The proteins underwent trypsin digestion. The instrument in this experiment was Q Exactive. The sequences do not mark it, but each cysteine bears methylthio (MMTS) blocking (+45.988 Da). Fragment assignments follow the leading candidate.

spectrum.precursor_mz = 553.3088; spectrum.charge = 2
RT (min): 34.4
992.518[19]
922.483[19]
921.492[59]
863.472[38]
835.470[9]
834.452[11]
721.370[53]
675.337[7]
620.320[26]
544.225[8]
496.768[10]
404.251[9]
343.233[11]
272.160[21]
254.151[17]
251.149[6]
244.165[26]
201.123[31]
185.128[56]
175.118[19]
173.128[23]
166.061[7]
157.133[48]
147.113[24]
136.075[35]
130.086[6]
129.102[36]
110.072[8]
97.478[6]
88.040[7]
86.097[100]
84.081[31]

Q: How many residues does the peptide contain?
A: 10 residues long.

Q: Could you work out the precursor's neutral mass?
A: Subtract 1.00728 from the m/z and multiply the result by 2: 1104.603 Da.

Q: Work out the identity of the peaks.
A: 86.10 is imm. L/I; 921.49 is y8; 185.13 is b2; 721.37 is y6; 157.13 is a2; 129.10 is y1-18; 201.12 is SL internal; 84.08 is imm. K-17; 620.32 is y5; 244.17 is a3; 147.11 is y1; 173.13 is SL-28 internal; 272.16 is b3; 992.52 is y9; 254.15 is b3-18; 834.45 is y7; 496.77 is y9(2+); 404.25 is y3; 130.09 is y1-17

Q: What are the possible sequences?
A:
- LASLTSEKEK (near certain, 99%)

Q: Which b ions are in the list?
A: b2 and b3.

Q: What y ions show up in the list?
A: y1, y3, y5, y6, y7, y8 and y9.

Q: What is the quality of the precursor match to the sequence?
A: +0.4 ppm, based on a calculated m/z of 553.3086.

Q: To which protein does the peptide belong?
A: Protein SPA2 (SPA2, P23201), residues 314 to 323.